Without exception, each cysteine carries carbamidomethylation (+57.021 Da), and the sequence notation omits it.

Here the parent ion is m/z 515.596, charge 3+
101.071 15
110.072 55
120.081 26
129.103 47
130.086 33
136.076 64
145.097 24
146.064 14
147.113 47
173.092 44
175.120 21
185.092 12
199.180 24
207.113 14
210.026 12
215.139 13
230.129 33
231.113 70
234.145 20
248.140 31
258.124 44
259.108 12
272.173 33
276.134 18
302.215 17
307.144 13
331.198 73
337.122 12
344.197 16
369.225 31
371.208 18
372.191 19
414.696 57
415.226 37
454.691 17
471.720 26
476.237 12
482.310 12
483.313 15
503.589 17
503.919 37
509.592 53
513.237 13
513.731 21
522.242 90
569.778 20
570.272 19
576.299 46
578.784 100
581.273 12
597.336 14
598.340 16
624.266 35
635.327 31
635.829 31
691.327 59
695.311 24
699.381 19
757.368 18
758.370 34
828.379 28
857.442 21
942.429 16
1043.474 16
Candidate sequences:
1. QFILTNHDGSTPSK (secure)
Mods: none
Calculated monoisotopic mass: 1543.7631 Da
Share of listed intensity explained: 60%
Bonds covered: 10 of 13
Source protein: Nuclear receptor subfamily 2 group C member 1 (NR2C1, P13056)
Residues: 43-56
Residues the ladder does not order: Q1-F2, G9-T11
Assigned peaks: 101.071 a(1); 110.072 H immonium; 120.081 F immonium; 129.103 y(1)-H2O; 130.086 y(1)-NH3; 147.113 y(1); 185.092 int PS; 215.139 int LT; 234.145 y(2); 248.140 a(2); 258.124 b(2)-H2O; 259.108 b(2)-NH3; 276.134 b(2); 331.198 y(3); 371.208 b(3)-H2O; 372.191 b(3)-NH3; 414.696 y(8) 2+; 471.720 y(9) 2+; 476.237 b(8)-H2O 2+; 509.592 precursor-H2O 3+; 513.237 y(10)-H2O 2+; 513.731 y(10)-NH3 2+; 522.242 y(10) 2+; 569.778 y(11)-H2O 2+; 570.272 y(11)-NH3 2+; 576.299 y(6); 578.784 y(11) 2+; 635.327 y(12) 2+; 635.829 y(12) 2+ 13C; 691.327 y(7); 699.381 b(6)-H2O; 828.379 y(8); 942.429 y(9); 1043.474 y(10)
Apparently also in the isolation window: TAVCDIPPR (2+), giving 173.092 b(2); 175.120 y(1); 272.173 y(2); 369.225 y(3); 482.310 y(4); 597.336 y(5); 757.368 y(6)

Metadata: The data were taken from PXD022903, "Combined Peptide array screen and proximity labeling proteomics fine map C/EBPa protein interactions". Organism: Homo sapiens. Recorded for this sample: strain: NB4; material: cells; extract: neutravidin pulldown of biotinylated proteins; method: BioID, label-free DDA, Q Exactive HF-X. Enzyme: trypsin. Fragmentation type: HCD.